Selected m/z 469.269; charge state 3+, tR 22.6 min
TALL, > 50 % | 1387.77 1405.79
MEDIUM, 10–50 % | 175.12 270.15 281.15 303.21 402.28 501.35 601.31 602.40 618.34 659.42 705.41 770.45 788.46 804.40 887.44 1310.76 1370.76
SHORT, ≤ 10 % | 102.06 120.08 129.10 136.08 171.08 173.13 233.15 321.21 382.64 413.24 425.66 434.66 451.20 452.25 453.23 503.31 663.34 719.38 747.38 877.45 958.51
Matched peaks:
  175.12 y1 +R
  303.21 y2 +K
  402.28 y3 +V
  501.35 y4 +V
  602.40 y5 +T
  659.42 y6 +G
  788.46 y7 +E
  452.25 y8²⁺ +D
  503.31 b4
  618.34 b5 +D
  747.38 b6 +E
  804.40 b7 +G
  453.23 b8²⁺ +T
  321.21 y6-H2O²⁺
  770.45 y7-H2O
  601.31 b5-NH3
  887.44 b8-H2O
  719.38 a6
  1405.79 parent
  102.06 immonium E
  120.08 immonium F
Plausible peptides:
* KRFADEGTVVKR [near certain]
Modifications: none
Formula: C61H104N20O18
Calculated mass: 1404.7837 Da
Share of listed intensity explained: 69%
Cleavages seen: 8 of 11
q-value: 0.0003
Species: Homo sapiens
Order not shown by the fragments: K1-A4

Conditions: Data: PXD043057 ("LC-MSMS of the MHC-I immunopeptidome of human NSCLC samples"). organism=Homo sapiens. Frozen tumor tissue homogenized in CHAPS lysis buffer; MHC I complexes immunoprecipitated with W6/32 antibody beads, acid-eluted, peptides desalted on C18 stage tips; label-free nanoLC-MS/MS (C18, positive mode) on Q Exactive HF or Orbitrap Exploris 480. Experimental condition: material: lung tumor tissue; clinical group: non-small cell lung carcinoma; extract: MHC class I immunoprecipitation (W6/32), eluted peptides. Take into account that no protease digestion was applied to these peptides.